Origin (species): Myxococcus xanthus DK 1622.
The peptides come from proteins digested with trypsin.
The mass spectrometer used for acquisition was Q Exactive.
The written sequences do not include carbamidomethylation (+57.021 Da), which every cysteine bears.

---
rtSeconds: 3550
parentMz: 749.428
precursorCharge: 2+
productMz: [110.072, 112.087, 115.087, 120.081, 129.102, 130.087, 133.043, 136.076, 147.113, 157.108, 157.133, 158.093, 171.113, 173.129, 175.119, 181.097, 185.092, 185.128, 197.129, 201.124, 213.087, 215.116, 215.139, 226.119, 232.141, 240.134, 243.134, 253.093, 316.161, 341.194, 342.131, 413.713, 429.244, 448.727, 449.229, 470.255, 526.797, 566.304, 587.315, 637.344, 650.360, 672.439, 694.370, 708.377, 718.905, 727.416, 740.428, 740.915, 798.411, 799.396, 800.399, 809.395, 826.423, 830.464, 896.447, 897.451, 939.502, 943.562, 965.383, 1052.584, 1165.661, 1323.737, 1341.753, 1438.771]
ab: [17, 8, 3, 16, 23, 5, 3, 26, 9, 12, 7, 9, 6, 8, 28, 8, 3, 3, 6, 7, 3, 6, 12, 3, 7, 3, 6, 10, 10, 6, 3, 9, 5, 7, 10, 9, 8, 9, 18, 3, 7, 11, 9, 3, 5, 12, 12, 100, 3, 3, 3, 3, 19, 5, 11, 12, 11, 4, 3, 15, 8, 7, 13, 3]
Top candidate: RAGAQAAAELLLTGR
Match confidence: firm
Calculated monoisotopic mass: 1496.8423 Da
Explained intensity: 53%
Bond coverage: 8 of 14
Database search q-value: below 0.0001
Species: Myxococcus xanthus
Observed mass: 1496.841 Da
Order not shown by the fragments: A2-A6, A7-E9
What each peak is: 175.12 = y1; 232.14 = y2; 672.44 = y6; 943.56 = y9; 1341.75 = y14; 826.42 = b9; 413.71 = b9^2; 939.50 = b10; 470.26 = b10^2; 1052.58 = b11; 526.80 = b11^2; 1165.66 = b12; 1323.74 = b14; 157.11 = y1-H2O; 158.09 = y1-NH3; 215.12 = y2-NH3; 316.16 = y3-NH3; 429.24 = y4-NH3; 809.40 = b9-NH3; 740.43 = p-H2O^2; 740.92 = p-NH3^2; 197.13 = int LT-H2O; 215.14 = int LT; 243.13 = int EL; 112.09 = imm(R-NH3)